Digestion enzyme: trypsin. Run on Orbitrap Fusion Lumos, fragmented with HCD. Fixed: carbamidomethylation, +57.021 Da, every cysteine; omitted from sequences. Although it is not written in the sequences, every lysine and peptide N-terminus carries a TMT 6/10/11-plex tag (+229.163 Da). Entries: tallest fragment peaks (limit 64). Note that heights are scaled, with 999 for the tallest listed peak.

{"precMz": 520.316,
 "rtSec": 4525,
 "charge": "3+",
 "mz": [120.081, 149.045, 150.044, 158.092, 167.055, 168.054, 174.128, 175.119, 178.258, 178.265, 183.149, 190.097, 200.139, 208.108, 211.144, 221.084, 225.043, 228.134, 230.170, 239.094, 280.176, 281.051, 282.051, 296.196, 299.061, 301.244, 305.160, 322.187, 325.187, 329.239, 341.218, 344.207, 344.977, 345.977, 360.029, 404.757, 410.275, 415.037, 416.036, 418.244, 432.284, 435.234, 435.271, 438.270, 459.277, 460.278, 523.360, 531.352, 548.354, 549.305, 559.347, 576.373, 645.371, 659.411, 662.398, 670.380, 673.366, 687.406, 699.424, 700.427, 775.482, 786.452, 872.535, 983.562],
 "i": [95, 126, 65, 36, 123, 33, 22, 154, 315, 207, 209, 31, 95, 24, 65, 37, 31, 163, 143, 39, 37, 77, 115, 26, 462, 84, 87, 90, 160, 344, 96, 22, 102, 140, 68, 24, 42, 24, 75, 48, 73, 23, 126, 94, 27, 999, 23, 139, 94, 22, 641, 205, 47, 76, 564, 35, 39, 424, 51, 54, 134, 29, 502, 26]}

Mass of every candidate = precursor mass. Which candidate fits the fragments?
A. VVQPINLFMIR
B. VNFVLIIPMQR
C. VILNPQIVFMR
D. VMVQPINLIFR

Option: D; peptide: VMVQPINLIFR.

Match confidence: confident, 99%
What each peak is:
- immonium F, 120.081
- y1-NH3, 158.092
- y1, 175.119
- internal-PI-CO, 183.149
- internal-VQ-CO, 200.139
- internal-PI, 211.144
- internal-VQ, 228.134
- tag ion, 230.170
- a1, 301.244
- y2-NH3, 305.160
- y2, 322.187
- internal-VQP, 325.187
- b1, 329.239
- internal-INL, 341.218
- y3-NH3, 418.244
- a2, 432.284
- y3, 435.271
- internal-VQPI, 438.270
- b2, 460.278
- a3, 531.352
- y4, 548.354
- b3, 559.347
- y5-NH3, 645.371
- a4, 659.411
- y5, 662.398
- b4-NH3, 670.380
- b4, 687.406
- y6, 775.482
- y7, 872.535
- y8-NH3, 983.562